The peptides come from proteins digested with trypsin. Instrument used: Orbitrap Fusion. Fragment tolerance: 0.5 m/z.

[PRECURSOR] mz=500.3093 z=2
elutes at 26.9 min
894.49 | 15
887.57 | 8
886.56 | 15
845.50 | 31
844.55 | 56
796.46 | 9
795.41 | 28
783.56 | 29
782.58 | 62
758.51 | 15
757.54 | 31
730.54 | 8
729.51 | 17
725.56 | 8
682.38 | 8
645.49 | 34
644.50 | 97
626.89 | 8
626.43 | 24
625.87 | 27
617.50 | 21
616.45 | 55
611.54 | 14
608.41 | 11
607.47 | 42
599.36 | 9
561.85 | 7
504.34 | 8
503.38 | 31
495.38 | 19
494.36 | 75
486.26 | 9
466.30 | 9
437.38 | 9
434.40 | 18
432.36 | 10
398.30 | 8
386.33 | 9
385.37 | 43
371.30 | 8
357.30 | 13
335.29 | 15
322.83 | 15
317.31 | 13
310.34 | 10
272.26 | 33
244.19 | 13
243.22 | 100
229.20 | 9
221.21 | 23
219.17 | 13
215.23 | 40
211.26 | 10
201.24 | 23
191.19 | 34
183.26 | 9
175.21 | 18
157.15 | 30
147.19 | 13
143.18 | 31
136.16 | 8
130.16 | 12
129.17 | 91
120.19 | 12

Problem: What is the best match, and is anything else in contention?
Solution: {"IEIPIVSTK": "firm"}

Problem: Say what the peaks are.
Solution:
y1: 147.19
y3: 335.29
y4: 434.40
y6: 644.50
y6^2: 322.83
y7: 757.54
y8: 886.56
b2: 243.22
y1-H2O: 129.17
y3-H2O: 317.31
y6-H2O: 626.43
a2: 215.23
y6+i: 645.49
y7+i: 758.51
y8+i: 887.57

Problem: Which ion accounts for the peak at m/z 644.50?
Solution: At m/z 644.50 the ion is y6, which denotes the last 6 residues (PIVSTK), charge 1+.

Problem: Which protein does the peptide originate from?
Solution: Protein translocase subunit SecY (secY, A9A599), residues 259 to 267.

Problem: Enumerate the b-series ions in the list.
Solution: b2.